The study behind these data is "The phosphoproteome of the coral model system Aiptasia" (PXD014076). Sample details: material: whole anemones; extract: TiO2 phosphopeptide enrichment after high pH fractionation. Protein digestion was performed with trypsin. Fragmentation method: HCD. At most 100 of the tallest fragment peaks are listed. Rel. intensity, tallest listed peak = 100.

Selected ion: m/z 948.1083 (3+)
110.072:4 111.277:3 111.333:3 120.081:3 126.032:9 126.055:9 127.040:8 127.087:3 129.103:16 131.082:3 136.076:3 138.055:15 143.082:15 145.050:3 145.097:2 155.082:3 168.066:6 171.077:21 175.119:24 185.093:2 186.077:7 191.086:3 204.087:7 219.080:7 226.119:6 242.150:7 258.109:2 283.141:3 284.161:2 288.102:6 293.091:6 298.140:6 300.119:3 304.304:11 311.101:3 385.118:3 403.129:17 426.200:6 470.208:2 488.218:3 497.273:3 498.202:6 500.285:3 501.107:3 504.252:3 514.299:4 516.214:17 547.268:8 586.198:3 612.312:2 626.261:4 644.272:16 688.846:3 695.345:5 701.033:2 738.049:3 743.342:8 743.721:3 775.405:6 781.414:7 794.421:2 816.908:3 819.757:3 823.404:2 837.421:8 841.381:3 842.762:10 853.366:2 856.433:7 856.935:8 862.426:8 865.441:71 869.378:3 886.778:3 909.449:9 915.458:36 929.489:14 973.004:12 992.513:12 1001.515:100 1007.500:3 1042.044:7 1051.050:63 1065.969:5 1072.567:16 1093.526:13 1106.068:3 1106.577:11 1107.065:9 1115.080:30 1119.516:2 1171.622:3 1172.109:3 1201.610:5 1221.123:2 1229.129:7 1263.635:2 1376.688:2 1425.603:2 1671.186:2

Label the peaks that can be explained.
y19²⁺ at 1001.515, y16²⁺ at 865.441, y20²⁺ at 1051.050, precursor-H3PO4³⁺ at 915.458, y21²⁺ at 1115.080, y1 at 175.119, b5-H3PO4 at 516.214, b4-H3PO4 at 403.129, y10 at 1072.567, b6-H3PO4 at 644.272, y17²⁺ at 929.489, y18²⁺ at 973.004, y19-H2O²⁺ at 992.513, y8 at 862.426, b7-H3PO4 at 743.342, y16-NH3²⁺ at 856.935, y23²⁺ at 1229.129, LQ internal at 242.150, b2 at 219.080, y20-H2O²⁺ at 1042.044, y16-H2O²⁺ at 856.433, b3-H3PO4 at 288.102, y11 at 1201.610, y4 at 514.299, y21-H2O²⁺ at 1106.068, y22²⁺ at 1171.622, y4-NH3 at 497.273, a2 at 191.086, y23³⁺ at 819.757, b4 at 501.107, y15²⁺ at 816.908, PS internal at 185.093, y24-H3PO4²⁺ at 1263.635

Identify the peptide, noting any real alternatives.
- SMS(ph)DLQVGSKPSTSREPISSSSPLER [0.85]
- something else [0.15]